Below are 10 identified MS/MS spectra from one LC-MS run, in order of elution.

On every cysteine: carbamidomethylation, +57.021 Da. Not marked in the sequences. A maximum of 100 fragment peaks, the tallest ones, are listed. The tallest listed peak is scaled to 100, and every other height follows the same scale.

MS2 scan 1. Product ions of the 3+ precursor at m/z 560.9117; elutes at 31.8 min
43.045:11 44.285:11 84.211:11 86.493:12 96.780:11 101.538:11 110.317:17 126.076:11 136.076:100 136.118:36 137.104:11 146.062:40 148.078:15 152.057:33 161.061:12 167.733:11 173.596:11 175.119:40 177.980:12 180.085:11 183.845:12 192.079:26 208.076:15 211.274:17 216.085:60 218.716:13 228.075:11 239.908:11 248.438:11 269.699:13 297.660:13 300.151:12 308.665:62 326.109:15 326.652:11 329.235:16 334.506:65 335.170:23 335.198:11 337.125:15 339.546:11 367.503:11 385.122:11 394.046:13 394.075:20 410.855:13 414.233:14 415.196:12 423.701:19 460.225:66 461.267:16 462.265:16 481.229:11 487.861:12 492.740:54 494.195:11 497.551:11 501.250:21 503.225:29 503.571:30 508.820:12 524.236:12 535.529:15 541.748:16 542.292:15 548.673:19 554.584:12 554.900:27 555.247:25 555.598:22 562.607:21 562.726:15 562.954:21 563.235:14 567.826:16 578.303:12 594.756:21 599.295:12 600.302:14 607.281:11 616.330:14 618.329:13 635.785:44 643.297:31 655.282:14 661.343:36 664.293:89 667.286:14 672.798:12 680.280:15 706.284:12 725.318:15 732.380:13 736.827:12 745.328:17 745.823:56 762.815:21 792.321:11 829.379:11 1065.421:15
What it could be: {"(ac)-MYGGGGDRGGDRGGGGGR": "fairly high"}
Matched intensity: 36%
Bond coverage: 6 of 17
Protein: RRM domain-containing protein (CHLRE_06g278239v5, A8J8W6)
Interpreted peaks: imm(Y) (136.076) | a1 (146.062) | y4 2+ (173.596) | y1 (175.119) | y7-NH3 2+ (300.151) | y7 2+ (308.665) | b2 (337.125) | y6 (460.225) | y11-NH3 2+ (492.740) | y11 2+ (501.250) | prec-H2O 3+ (554.900) | prec-NH3 3+ (555.247) | y7-NH3 (599.295) | y14-NH3 2+ (607.281) | y7 (616.330) | y15-NH3 2+ (635.785) | y16-NH3 2+ (664.293) | y16 2+ (672.798) | y17-H2O 2+ (745.328) | y17-NH3 2+ (745.823) | b11 (1065.421)

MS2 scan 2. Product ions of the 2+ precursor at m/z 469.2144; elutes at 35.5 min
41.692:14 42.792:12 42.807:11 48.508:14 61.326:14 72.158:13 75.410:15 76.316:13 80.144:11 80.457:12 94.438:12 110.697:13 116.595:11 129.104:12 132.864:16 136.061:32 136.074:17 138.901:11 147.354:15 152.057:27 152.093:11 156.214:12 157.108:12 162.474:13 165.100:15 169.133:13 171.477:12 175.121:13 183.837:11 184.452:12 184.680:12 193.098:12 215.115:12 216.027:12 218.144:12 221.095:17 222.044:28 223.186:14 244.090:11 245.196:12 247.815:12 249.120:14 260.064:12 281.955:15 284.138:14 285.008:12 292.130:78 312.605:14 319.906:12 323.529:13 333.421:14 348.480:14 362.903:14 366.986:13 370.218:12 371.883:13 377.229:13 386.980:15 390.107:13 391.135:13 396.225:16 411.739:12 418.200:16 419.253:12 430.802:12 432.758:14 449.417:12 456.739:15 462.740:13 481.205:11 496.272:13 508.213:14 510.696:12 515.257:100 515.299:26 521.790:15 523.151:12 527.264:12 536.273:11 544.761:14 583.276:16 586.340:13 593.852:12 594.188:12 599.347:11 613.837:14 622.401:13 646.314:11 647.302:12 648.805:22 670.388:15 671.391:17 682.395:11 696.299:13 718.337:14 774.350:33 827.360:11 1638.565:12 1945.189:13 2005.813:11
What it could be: {"YGAMPGEGR": "high"}
Matched intensity: 20%
Bond coverage: 6 of 8
Protein: RNA cytidine acetyltransferase (CHLRE_03g192850v5, A0A2K3DYI2)
Interpreted peaks: imm(Y) (136.074) | y1-H2O (157.108) | y1 (175.121) | a2 (193.098) | y2-NH3 (215.115) | b2 (221.095) | b3 (292.130) | y4 (418.200) | y5 (515.257) | y8 (774.350)

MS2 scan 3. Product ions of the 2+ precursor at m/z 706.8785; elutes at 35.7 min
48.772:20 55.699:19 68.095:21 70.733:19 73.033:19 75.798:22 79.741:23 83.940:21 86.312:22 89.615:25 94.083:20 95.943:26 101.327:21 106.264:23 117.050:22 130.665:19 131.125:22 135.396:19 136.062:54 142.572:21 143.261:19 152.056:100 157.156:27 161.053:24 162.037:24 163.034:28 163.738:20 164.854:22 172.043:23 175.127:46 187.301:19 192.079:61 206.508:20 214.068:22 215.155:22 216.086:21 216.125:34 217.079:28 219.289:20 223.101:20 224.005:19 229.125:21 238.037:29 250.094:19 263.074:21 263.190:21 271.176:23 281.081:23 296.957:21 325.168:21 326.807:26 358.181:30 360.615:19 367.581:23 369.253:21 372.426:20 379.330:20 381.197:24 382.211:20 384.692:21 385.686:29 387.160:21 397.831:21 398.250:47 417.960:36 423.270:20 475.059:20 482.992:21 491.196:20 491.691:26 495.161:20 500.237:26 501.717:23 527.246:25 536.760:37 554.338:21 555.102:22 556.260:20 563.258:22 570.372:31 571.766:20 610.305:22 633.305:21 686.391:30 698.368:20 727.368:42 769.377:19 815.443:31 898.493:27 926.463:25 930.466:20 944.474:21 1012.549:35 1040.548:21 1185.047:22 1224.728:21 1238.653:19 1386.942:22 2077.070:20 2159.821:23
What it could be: {"LQRAEEQALQAR": "fairly high"}
Matched intensity: 9%
Bond coverage: 6 of 11
Protein: Uncharacterized protein (CHLRE_11g467620v5, A0A2K3D7G4)
Interpreted peaks: b3 (398.250) | y6 (686.391) | prec-NH3 2+ (698.368) | b6 (727.368) | y7 (815.443) | b8 (926.463) | y8 (944.474) | b11 (1238.653)

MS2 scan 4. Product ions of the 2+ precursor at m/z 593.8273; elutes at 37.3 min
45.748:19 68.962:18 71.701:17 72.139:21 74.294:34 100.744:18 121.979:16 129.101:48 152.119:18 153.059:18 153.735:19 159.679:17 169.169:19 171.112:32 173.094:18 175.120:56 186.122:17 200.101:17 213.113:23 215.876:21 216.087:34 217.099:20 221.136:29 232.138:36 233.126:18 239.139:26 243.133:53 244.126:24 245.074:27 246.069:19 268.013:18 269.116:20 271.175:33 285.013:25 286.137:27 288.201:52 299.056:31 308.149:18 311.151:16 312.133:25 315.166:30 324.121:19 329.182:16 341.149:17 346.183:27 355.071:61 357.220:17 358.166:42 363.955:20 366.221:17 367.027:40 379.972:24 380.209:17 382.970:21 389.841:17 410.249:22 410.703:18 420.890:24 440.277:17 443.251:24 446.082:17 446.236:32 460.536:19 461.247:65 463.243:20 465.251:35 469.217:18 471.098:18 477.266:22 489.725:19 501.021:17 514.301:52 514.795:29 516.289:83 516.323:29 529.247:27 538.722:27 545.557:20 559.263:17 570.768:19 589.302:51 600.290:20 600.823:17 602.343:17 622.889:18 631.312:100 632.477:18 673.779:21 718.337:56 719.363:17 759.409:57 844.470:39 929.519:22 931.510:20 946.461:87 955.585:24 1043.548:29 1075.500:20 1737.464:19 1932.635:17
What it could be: {"ASVGLKDAVNGR": "high"}
Matched intensity: 17%
Bond coverage: 9 of 11
Protein: Uncharacterized protein (CHLRE_06g285401v5, A0A2K3DPX1)
Interpreted peaks: y1 (175.120) | y2 (232.138) | b4 (315.166) | y3 (346.183) | y7 2+ (380.209) | y10 2+ (514.795) | y5 (516.289) | y6 (631.312) | y7 (759.409) | y9 (929.519)

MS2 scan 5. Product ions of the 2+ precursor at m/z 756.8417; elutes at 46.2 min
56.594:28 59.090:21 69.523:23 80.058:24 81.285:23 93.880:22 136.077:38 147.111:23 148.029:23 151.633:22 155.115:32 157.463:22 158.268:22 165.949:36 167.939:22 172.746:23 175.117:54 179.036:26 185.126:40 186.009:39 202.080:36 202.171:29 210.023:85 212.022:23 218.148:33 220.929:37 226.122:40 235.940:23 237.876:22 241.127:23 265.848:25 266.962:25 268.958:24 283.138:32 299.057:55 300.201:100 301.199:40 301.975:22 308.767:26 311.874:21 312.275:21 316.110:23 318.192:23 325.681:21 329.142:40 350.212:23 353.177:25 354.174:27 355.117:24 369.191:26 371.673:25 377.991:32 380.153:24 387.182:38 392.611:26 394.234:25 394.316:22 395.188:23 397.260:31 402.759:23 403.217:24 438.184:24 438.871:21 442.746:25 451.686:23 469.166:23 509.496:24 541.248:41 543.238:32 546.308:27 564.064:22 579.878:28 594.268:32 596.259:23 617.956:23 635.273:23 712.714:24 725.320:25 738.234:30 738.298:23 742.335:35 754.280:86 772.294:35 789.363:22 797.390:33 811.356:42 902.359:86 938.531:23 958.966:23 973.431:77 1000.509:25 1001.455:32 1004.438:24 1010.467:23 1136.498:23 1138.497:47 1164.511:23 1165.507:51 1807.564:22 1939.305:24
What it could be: {"(ac)-AVDREECVYMAK": "fairly high"}
Matched intensity: 14%
Bond coverage: 6 of 11
Protein: 14-3-3-like protein (P52908)
Interpreted peaks: imm(Y) (136.077) | y1 (147.111) | a2 (185.126) | y2 (218.148) | b6 2+ (371.673) | b7 2+ (451.686) | b5-NH3 (596.259) | b6-NH3 (725.320) | b6 (742.335) | b7 (902.359) | b8 (1001.455) | a9 (1136.498) | b9 (1164.511)

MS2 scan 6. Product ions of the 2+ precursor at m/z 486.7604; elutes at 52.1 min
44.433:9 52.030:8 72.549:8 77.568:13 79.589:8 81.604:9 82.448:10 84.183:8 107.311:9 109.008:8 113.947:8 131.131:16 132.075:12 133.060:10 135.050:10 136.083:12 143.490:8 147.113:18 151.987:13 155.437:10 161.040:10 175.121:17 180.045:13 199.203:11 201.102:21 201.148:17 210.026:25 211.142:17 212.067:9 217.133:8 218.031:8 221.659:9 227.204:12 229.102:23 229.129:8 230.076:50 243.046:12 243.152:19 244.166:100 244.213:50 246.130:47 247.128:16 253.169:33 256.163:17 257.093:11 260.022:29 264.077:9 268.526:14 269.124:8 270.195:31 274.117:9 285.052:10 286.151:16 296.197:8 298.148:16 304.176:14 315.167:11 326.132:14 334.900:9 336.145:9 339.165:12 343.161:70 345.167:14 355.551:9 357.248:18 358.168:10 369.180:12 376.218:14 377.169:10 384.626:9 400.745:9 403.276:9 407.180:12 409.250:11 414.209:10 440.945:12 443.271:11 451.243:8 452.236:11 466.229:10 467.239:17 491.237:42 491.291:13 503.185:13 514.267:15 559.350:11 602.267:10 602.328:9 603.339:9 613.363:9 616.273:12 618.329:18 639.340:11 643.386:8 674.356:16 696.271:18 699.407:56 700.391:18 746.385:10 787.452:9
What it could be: {"CIDNLLPK": "fairly high"}
Matched intensity: 17%
Bond coverage: 5 of 7
Interpreted peaks: y1 (147.113) | y2 (244.166) | a2 (246.130) | b2 (274.117) | y3 (357.248) | b4 (503.185) | b5 (616.273) | y6 (699.407)

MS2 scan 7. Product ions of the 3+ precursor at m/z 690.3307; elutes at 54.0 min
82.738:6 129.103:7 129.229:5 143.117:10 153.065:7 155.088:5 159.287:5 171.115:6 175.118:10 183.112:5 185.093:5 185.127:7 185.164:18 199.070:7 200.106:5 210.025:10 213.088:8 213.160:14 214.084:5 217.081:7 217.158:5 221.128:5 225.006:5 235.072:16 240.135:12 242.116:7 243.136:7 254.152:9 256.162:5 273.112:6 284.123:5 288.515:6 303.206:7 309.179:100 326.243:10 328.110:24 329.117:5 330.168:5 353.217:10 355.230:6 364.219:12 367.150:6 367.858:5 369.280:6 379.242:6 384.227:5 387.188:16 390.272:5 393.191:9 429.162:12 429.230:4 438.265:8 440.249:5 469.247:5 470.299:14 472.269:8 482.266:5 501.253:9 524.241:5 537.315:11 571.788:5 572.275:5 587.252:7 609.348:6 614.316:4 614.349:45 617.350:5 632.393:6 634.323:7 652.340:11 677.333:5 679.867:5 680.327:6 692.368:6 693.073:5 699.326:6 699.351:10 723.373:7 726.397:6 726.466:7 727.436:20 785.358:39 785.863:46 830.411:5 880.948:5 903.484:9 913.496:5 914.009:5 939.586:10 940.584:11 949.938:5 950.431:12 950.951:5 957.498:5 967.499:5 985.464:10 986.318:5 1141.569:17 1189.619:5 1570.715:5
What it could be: {"VASEIPDDTPSSFADFSRK": "fairly high"}
Matched intensity: 22%
Bond coverage: 8 of 18
Protein: 38 kDa ribosome-associated protein (Rap38, Q6Y682)
Interpreted peaks: y1-H2O (129.103) | a2 (143.117) | b2 (171.115) | b3-H2O (240.135) | b4 (387.188) | b5-H2O (482.266) | y4 (537.315) | y5-H2O (634.323) | y5 (652.340) | y6 (723.373) | y14 2+ (785.358) | y14 2+ 13C (785.863) | y17 2+ (949.938) | y18 2+ (985.464) | y10 (1141.569)

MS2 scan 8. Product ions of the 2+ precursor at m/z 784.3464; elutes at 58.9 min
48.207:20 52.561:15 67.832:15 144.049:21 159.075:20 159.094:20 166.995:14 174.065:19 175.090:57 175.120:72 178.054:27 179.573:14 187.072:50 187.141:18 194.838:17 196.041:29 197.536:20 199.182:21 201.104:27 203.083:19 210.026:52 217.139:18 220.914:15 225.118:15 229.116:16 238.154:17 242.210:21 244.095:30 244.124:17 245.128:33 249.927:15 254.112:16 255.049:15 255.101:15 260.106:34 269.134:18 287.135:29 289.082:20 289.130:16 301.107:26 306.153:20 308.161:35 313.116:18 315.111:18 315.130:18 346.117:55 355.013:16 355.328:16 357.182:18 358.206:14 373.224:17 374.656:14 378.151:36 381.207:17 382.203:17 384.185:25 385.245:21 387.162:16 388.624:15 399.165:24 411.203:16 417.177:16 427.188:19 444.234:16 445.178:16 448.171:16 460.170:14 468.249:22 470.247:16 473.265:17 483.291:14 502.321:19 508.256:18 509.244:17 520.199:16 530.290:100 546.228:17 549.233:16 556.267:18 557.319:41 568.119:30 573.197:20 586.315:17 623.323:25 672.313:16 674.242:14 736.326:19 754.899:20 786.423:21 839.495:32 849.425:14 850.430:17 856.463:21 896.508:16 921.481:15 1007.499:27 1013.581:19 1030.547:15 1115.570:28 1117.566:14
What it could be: {"AMGEGDSALDIM(ox)WR": "fairly high"}
Matched intensity: 14%
Bond coverage: 5 of 13
Protein: 40S ribosomal protein S21 (CHLRE_03g203450v5, A8IXG3)
Interpreted peaks: imm(W) (159.094) | a2 (175.090) | y1 (175.120) | b2 (203.083) | b3 (260.106) | y3-CH4SO (444.234) | y4-CH4SO (557.319) | y6 (849.425) | y7-CH4SO (856.463) | y8 (1007.499)

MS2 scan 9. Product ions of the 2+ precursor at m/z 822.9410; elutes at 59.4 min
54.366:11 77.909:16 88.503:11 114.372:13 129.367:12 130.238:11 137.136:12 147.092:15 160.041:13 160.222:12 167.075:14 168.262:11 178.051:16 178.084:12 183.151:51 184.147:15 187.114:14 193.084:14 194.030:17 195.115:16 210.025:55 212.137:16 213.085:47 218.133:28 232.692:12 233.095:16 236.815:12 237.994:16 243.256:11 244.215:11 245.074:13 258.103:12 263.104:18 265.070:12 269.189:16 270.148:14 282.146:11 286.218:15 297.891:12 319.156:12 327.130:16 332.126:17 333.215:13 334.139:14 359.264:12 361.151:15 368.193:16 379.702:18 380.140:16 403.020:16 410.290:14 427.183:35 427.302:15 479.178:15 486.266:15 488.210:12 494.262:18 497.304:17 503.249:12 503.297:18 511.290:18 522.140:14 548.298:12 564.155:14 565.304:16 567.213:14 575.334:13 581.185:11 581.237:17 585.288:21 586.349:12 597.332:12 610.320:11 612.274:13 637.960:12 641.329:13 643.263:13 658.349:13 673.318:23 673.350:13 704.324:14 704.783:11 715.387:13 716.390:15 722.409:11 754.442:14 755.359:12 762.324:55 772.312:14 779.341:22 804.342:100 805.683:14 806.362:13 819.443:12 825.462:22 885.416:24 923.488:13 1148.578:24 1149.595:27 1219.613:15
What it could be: {"KSPIAPDVDFDTLVK": "fairly high"}
Matched intensity: 8%
Bond coverage: 6 of 14
Protein: Uncharacterized protein (CHLRE_06g269950v5, A8HW56)
Interpreted peaks: y3 (359.264) | b5 (497.304) | y5 (575.334) | y11 2+ (610.320) | y12-NH3 2+ (658.349) | y13 2+ (715.387) | y6 (722.409) | b9 (923.488) | y10 (1148.578) | y11 (1219.613)

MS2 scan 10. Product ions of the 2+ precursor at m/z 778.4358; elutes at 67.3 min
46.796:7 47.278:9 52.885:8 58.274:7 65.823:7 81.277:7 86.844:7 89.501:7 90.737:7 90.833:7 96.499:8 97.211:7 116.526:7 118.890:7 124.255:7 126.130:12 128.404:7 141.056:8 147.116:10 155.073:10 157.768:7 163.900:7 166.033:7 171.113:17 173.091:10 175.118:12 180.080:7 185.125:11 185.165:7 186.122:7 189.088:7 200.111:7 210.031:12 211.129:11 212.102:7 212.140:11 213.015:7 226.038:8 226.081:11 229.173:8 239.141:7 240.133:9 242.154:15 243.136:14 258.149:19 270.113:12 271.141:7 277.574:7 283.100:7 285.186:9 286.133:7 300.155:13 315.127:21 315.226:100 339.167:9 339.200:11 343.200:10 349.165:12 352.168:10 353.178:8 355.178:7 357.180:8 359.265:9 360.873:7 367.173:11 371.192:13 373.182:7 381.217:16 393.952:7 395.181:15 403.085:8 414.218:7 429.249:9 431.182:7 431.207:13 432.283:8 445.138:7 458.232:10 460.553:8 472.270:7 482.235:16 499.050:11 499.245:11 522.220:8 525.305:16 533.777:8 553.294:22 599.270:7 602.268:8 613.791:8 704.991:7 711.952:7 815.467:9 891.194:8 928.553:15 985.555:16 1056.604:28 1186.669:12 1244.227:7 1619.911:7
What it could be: {"IGSLEAGLAAAQDLVK": "fairly high"}
Matched intensity: 15%
Bond coverage: 8 of 15
Protein: GRIP domain-containing protein (CHLRE_05g236050v5, A0A2K3DSS4)
Interpreted peaks: y1 (147.116) | b2 (171.113) | b3-H2O (240.133) | b3 (258.149) | y3 (359.265) | b6-H2O (553.294) | y8 (815.467) | y9 (928.553) | y10 (985.555) | y11 (1056.604)

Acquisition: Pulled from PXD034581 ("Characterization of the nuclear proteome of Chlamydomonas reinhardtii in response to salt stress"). Organism of origin: Chlamydomonas reinhardtii. The study examines how the green alga Chlamydomonas reinhardtii adapts to moderate salt stress, which raises neutral lipid content without slowing growth. Exponential-phase cultures were given 0.1 M NaCl or plain TAP medium for 24 hours, and the nuclear proteome was compared in three biological replicates per condition. Nuclei isolated and nuclear proteins extracted (CelLytic PN kit); DTT reduction, iodoacetamide alkylation, trypsin digestion, C18 STAGE-tip desalting; nanoLC (Acquity, BEH130 C18, 85 min gradient) with CaptiveSpray on a Q-TOF maXis 3G, LC-MS/MS. Recorded for this sample: strain: CC-503 cw92 mt+; material: cells; extract: nuclear proteins; medium: TAP medium; time: 24 h. The protease here was trypsin. Acquisition was done on maXis.